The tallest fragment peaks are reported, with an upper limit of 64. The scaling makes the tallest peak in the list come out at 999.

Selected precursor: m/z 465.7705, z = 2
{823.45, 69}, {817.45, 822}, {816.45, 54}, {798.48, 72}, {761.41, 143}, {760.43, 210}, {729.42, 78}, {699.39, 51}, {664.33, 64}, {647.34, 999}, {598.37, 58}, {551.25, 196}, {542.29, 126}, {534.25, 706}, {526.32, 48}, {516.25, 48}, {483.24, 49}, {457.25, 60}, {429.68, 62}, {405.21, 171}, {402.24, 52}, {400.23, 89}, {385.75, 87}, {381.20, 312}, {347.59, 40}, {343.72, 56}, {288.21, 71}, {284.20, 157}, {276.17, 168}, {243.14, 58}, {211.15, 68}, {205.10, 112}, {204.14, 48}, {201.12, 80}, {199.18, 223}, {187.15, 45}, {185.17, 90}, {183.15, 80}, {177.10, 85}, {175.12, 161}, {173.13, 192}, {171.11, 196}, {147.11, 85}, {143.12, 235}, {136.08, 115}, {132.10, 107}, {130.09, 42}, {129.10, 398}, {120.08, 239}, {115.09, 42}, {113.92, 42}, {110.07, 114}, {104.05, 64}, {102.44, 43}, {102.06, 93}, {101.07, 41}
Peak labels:
175.12,y1 +R
276.17,y2 +T
405.21,y3 +E
534.25,y4 +E
647.34,y5 +I
760.43,y6 +I
817.45,y7 +G
171.11,b2 +LG
284.20,b3 +I
516.25,y4-H2O
143.12,a2
457.25,parent-NH3 2+
243.14,int(IE)
102.06,E immonium
Peptide call: LGIIEETR
Chance of being right: 99%
Modifications: none
Calculated mass: 929.5182 Da
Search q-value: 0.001
Precursor neutral mass: 929.526 Da
Residues the ladder does not order: none

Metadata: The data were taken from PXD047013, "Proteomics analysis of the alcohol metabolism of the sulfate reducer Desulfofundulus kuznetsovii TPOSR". Source species: Desulfofundulus sp. TPOSR. The sample: strain: TPOSR (DSM 110707); genome: GCF_011393055.1; material: cells; treatment: methanol (20 mM) as electron donor; time: mid-exponential phase. The digesting enzyme was trypsin. Run on Orbitrap Exploris 480, fragmented with HCD.